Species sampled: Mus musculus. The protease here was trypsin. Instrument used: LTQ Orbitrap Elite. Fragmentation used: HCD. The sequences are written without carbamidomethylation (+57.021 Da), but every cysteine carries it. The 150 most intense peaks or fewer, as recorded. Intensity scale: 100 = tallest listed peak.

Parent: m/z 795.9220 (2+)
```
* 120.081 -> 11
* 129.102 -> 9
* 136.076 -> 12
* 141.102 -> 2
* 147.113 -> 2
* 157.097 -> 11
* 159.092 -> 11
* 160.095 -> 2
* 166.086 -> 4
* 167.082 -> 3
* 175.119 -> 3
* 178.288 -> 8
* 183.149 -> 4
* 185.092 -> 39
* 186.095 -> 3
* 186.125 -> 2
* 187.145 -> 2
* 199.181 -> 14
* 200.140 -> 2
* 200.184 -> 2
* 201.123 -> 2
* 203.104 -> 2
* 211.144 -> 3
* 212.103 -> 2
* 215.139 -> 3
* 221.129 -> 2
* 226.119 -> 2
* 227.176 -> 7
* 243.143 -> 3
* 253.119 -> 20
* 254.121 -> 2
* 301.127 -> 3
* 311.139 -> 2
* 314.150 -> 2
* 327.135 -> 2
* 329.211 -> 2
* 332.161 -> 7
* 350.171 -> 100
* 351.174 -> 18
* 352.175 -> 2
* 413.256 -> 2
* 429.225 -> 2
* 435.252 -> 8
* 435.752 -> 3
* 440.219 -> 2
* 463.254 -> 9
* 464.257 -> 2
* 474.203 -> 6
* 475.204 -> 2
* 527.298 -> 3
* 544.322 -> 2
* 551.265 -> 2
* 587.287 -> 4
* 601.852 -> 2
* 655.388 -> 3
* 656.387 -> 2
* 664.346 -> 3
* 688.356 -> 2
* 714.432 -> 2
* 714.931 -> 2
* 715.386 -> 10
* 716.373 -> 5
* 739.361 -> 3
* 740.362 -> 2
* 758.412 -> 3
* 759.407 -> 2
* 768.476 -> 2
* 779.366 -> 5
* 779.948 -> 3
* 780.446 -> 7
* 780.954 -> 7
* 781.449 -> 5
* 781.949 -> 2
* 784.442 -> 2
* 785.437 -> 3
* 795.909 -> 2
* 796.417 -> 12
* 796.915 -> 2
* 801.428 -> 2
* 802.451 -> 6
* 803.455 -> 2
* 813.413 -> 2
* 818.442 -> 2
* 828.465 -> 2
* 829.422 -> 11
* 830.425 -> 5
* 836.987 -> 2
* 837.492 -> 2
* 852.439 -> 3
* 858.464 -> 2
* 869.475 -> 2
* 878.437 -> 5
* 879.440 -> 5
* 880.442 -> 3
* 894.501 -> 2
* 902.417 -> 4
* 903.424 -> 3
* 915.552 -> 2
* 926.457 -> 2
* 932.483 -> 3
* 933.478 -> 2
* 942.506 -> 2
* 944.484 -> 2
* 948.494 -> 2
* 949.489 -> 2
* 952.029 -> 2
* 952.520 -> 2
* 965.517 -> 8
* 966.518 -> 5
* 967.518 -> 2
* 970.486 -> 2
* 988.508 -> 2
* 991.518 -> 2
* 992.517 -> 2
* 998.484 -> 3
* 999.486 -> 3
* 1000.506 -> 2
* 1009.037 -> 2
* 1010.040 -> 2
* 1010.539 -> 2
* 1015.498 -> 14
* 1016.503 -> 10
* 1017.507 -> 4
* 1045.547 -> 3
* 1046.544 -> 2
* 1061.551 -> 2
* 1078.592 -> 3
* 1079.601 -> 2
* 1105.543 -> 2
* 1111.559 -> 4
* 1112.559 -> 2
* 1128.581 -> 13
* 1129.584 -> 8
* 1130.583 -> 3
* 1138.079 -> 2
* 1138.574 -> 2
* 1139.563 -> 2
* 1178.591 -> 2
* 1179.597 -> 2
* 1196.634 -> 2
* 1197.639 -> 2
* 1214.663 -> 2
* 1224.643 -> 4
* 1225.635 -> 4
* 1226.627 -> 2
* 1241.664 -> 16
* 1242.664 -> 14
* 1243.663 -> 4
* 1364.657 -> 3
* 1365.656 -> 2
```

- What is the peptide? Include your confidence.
  ILWNKFYYLPSF
Estimated confidence: very high
Also possible: nothing close

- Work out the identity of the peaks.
  120.081 = imm. F; 136.076 = imm. Y; 157.097 = internal-PS-CO; 159.092 = imm. W; 160.095 = imm. W isotope; 166.086 = y1; 167.082 = internal-PS-H2O; 183.149 = internal-LP-CO; 185.092 = internal-PS; 186.095 = internal-PS isotope; 199.181 = a2; 200.184 = a2 isotope; 211.144 = internal-LP; 227.176 = b2; 243.143 = internal-NK; 253.119 = y2; 254.121 = y2 isotope; 301.127 = internal-WN; 311.139 = internal-FY; 327.135 = internal-YY; 332.161 = y3-H2O; 350.171 = y3; 351.174 = y3 isotope; 352.175 = y3 2nd isotope; 413.256 = b3; 429.225 = internal-WNK; 440.219 = internal-YYL; 463.254 = y4; 464.257 = y4 isotope; 474.203 = internal-FYY; 475.204 = internal-FYY isotope; 527.298 = b4; 587.287 = internal-FYYL; 655.388 = b5; 656.387 = b5 isotope; 784.442 = b6-H2O; 785.437 = b6-NH3; 802.451 = b6; 803.455 = b6 isotope; 948.494 = b7-NH3; 965.517 = b7; 966.518 = b7 isotope; 967.518 = b7 2nd isotope; 1111.559 = b8-NH3; 1112.559 = b8-NH3 isotope; 1128.581 = b8; 1129.584 = b8 isotope; 1130.583 = b8 2nd isotope; 1178.591 = y9; 1179.597 = y9 isotope; 1224.643 = b9-NH3; 1241.664 = b9; 1242.664 = b9 isotope; 1243.663 = b9 2nd isotope; 1364.657 = y10; 1365.656 = y10 isotope

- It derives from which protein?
  Isoform 2 of Histone H2B type 1-P (Hist1h2bp, Q8CGP2-2), residues 127 to 138.